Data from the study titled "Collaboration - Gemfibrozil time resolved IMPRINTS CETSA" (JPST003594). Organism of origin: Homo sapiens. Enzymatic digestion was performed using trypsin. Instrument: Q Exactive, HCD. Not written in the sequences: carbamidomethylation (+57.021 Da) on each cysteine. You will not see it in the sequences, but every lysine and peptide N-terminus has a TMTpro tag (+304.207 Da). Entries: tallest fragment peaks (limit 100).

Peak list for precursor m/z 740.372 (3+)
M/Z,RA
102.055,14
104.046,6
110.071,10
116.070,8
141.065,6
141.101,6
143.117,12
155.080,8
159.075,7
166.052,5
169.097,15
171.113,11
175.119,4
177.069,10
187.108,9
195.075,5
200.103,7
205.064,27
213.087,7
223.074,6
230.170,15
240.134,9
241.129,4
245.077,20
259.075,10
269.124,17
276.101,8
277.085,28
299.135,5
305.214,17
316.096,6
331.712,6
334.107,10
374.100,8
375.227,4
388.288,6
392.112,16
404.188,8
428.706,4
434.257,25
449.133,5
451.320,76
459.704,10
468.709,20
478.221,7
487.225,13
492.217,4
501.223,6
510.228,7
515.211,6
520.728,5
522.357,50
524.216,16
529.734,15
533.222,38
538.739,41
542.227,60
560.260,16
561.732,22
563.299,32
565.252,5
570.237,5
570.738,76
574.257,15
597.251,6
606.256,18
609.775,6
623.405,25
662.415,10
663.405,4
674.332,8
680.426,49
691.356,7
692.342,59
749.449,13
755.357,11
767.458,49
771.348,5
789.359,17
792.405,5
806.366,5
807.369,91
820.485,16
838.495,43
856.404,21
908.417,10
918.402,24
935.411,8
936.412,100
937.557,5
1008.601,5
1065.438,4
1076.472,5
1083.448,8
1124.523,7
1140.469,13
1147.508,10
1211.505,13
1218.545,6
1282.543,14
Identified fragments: y1 = 451.32 | y2 = 522.36 | y3 = 623.41 | y4 = 680.43 | y5 = 767.46 | y6 = 838.50 | y7 = 937.56 | y8 = 1008.60 | b1 = 434.26 | b2 = 563.30 | b3 = 692.34 | b4 = 807.37 | b5 = 936.41 | b6 = 1083.45 | b7 = 1140.47 | b8 = 1211.51 | b9 = 1282.54 | y4-H2O = 662.42 | y4-NH3 = 663.41 | y4-H2O++ = 331.71 | y5-H2O = 749.45 | y5-H2O++ = 375.23 | y6-H2O = 820.49 | b3-H2O = 674.33 | b4-H2O = 789.36 | b5-H2O = 918.40 | b6-H2O = 1065.44 | b7-CH4SO = 1076.47 | b8-CH4SO = 1147.51 | b9-CH4SO = 1218.55 | a5 = 908.42 | int. AS-H2O = 141.07 | int. AV-CO = 143.12 | int. AS = 159.08 | int. AV = 171.11 | int. M(ox)G-CO = 177.07 | int. GAA = 200.10 | int. M(ox)G = 205.06 | int. ED = 245.08 | int. EM(ox)-H2O = 259.08 | int. M(ox)GA = 276.10 | int. EM(ox) = 277.09 | int. EM(ox)G-H2O = 316.10 | int. EM(ox)G = 334.11 | int. DEM(ox)-H2O = 374.10 | int. DEM(ox) = 392.11 | int. DEM(ox)G = 449.13 | immonium E = 102.06 | whole tag = 305.21
Plausible peptides:
#1 EEEDEM(ox)GAAVASGTAK - 99%
Modified residues: oxidation on M6
Molecular formula: C79[13C]14H153N19[15N]4O36S
Backbone bonds with an ion: 15 of 15
Source protein: Phosphatidylinositol 4-kinase beta (PI4KB, Q9UBF8)
Position in protein: 99-114
Neutral mass: 2218.094 Da
Residues the ladder does not order: none